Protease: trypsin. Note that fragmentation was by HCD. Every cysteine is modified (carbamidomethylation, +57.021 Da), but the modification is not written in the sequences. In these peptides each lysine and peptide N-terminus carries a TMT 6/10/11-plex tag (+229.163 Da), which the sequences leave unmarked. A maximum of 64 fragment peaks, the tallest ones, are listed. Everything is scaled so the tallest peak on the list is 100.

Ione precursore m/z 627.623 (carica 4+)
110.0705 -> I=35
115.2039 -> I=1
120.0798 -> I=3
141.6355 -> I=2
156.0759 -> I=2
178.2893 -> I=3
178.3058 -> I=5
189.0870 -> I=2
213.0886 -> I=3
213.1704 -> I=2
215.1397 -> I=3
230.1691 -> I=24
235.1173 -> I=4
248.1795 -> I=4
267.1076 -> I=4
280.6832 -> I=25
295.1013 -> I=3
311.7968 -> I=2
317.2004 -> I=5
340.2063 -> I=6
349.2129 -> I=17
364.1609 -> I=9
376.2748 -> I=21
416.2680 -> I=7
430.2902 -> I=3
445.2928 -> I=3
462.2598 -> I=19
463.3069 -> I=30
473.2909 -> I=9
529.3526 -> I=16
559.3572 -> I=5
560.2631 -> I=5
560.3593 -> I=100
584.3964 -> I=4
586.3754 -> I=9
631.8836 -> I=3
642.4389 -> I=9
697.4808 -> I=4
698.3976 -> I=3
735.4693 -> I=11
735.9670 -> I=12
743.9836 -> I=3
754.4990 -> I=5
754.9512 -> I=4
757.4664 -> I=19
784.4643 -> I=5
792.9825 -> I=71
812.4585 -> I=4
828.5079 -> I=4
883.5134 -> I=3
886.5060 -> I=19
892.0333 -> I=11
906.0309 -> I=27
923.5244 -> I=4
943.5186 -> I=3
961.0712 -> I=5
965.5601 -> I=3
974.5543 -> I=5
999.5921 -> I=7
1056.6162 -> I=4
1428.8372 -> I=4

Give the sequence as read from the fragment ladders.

Neutral precursor mass: 2506.463 Da, from m/z 627.623 at charge 4+.

Reading from the C-terminal end, the y series starts at water plus a proton (19.018):
y1 376.2748: +357.2570 = K(+229.16)
y2 463.3069: +87.0321 = S
y3 560.3593: +97.0524 = P
Step from the last y ion to MH+: 1947.11 = residues left unassigned

b series (read from the N-terminus; start 1.007, a proton):
b1 317.2004: +316.1931 = S with the terminal +229.16
b2 416.2680: +99.0676 = V
b3 529.3526: +113.0846 = L/I
b4 642.4389: +113.0863 = L/I
b5 757.4664: +115.0275 = D
b6 886.5060: +129.0396 = E
b7 999.5921: +113.0861 = L/I

Across the two ladders, b 999.5921 to the complement of y 560.3593: 948.53 = residues left unassigned

The steps fix SVLLDEL{948.53}PSK, where a mass stands for residues that they leave open. L is written for L/I.

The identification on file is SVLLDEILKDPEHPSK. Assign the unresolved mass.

LK[+229.1629]DPEH accounts for the 948.53 gap (calc. 948.523).
Calculated mass 2506.462 Da; observed 2506.463 Da.

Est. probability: 99%
Labelled peaks: 110.07 = immonium H | 213.09 = int DP | 230.17 = tag ion | 235.12 = int HP | 267.11 = int EH | 280.68 = y3²⁺ | 317.20 = b1 | 340.21 = y4-H2O²⁺ | 349.21 = y4²⁺ | 364.16 = int PEH | 376.27 = y1 | 416.27 = b2 | 445.29 = y2-H2O | 462.26 = y6²⁺ | 463.31 = y2 | 473.29 = int KD | 529.35 = b3 | 560.36 = y3 | 586.38 = int LKD | 642.44 = b4 | 698.40 = y8²⁺ | 735.47 = b9²⁺ | 735.97 = b9²⁺ 13C | 754.95 = y9²⁺ | 757.47 = b5 | 784.46 = b10-NH3²⁺ | 792.98 = b10²⁺ | 886.51 = b6 | 906.03 = b12²⁺ | 965.56 = b13-H2O²⁺ | 974.55 = b13²⁺ | 999.59 = b7